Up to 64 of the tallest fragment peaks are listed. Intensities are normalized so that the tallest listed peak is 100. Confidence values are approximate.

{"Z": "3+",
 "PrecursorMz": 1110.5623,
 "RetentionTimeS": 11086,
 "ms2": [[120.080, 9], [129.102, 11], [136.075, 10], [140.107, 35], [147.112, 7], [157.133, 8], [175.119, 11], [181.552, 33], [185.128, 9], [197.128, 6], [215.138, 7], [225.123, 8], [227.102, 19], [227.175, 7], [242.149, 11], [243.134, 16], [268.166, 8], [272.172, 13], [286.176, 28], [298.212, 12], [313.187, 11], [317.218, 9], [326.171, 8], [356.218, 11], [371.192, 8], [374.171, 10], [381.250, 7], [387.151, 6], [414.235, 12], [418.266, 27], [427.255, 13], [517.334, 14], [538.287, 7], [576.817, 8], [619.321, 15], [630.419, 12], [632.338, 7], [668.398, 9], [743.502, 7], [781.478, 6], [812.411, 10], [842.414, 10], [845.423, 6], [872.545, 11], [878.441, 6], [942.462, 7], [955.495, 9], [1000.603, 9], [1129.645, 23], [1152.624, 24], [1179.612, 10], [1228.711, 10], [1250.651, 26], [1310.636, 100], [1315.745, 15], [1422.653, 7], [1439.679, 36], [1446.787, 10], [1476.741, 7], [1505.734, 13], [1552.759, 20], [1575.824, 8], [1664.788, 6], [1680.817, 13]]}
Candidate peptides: {"TK(prop)QFAPIHAEAPEFMEMSVEQEILVTGIK": "90%"}
Theoretical neutral mass: 3328.6723 Da
Precursor mass error: -2.2 ppm
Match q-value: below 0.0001
From protein: ATP synthase F(1) complex subunit beta, mitochondrial (ATP5F1B, P06576)
Residues: 160-188
Species: Homo sapiens
Peak labels:
* 286.176 = b2
* 418.266 = y4
* 1250.651 = b11
* 1129.645 = y10
* 1315.745 = y12
* 619.321 = int PIHAEA
* 517.334 = y5
* 630.419 = y6
* 414.235 = b3
* 872.545 = y8
* 356.218 = int EIL
* 129.102 = y1-H2O
* 374.171 = int PEF
* 812.411 = b14++
* 1179.612 = b10
* 1228.711 = y11
* 1446.787 = y13
* 317.218 = y3
* 1000.603 = y9
* 120.080 = Imm-F
* 371.192 = int QEI
* 268.166 = b2-H2O
* 1575.824 = y14
* 1476.741 = b13
* 147.112 = y1
* 632.338 = b5
* 743.502 = y7
* 845.423 = y15-NH3++
* 387.151 = int EQE

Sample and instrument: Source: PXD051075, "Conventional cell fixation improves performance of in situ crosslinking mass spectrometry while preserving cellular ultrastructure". The study covers Escherichia coli and Homo sapiens. Conditions of this sample: strain: A549; material: cells; treatment: no fixation; dose: 1 mM labeling reagent; time: 30 min labeling; medium: Ham's F-12K with 10% FBS. The proteins were cleaved with trypsin. Measured on Orbitrap Eclipse (HCD).